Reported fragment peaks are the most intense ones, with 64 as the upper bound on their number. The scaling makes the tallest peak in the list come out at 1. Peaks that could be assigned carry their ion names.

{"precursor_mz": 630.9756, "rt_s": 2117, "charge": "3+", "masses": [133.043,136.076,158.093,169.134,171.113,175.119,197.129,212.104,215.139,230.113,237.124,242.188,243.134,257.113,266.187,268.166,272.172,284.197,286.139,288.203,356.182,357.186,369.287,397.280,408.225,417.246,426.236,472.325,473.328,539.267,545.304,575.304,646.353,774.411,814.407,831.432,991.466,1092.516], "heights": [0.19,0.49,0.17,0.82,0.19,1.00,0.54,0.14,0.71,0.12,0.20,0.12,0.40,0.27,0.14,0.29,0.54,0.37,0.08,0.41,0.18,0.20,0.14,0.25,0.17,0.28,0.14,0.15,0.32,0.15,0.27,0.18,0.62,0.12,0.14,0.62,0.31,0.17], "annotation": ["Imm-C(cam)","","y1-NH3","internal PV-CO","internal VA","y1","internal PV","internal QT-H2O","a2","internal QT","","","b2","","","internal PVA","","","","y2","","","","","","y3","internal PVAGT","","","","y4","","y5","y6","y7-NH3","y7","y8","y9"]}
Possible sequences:
* LEPVAGTMTC(cam)GQTQEIR	99%
Modifications: carbamidomethylation on C10 | Calculated mass: 1889.8975 Da | Bond coverage: 10 of 16 | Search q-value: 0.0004 | Source protein: Pregnancy zone protein (LOC100061763, F6REX3) | Stretches of unproven order: L1-E2, P3-M8

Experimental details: Species of origin: Equus caballus. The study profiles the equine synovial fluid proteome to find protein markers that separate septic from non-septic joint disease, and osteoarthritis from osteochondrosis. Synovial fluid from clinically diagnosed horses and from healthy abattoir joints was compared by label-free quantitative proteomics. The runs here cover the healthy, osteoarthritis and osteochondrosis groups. Experimental condition: material: synovial fluid; health: osteoarthritis; extract: ProteoMiner low-abundance protein enrichment, on-bead tryptic digest. Proteins were cut into peptides with trypsin. Data were collected on Q Exactive.